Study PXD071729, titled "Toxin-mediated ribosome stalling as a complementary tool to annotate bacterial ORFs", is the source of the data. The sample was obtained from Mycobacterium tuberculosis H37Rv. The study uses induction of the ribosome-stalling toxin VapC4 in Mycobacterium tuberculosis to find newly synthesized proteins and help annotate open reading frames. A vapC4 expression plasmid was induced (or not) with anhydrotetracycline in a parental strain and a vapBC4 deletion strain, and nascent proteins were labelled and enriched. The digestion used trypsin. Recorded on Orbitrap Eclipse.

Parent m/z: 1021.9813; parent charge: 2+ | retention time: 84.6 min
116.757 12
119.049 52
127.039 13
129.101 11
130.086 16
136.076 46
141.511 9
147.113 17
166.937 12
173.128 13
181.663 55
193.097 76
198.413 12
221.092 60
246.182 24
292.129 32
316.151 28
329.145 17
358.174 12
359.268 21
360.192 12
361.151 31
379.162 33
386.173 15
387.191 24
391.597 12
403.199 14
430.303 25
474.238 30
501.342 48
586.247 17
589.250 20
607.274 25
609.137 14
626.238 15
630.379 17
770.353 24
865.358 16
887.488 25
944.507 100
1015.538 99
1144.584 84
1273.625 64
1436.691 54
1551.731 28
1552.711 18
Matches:
1. GYASLDYEEAGEQEAALVK | 0.99
Mods: none | Formula: C89H135N21O34 | Precursor error: +0.0 ppm | Intensity explained: 74% | Source protein: Elongation factor 4 (lepA, P9WK97) | Protein positions: 514-532 | Protein's organism: Mycobacterium tuberculosis
Marked peaks: 129.10 is y1-18; 130.09 is y1-17; 136.08 is immonium Y; 147.11 is y1; 193.10 is a2; 221.09 is b2; 246.18 is y2; 292.13 is b3; 316.15 is internal-SLD; 329.15 is internal-QEA; 359.27 is y3; 361.15 is b4-18; 379.16 is b4; 387.19 is internal-ASLD; 430.30 is y4; 474.24 is b5-18; 501.34 is y5; 607.27 is b6; 630.38 is y6; 887.49 is y8; 944.51 is y9; 1015.54 is y10; 1144.58 is y11; 1273.63 is y12; 1436.69 is y13; 1551.73 is y14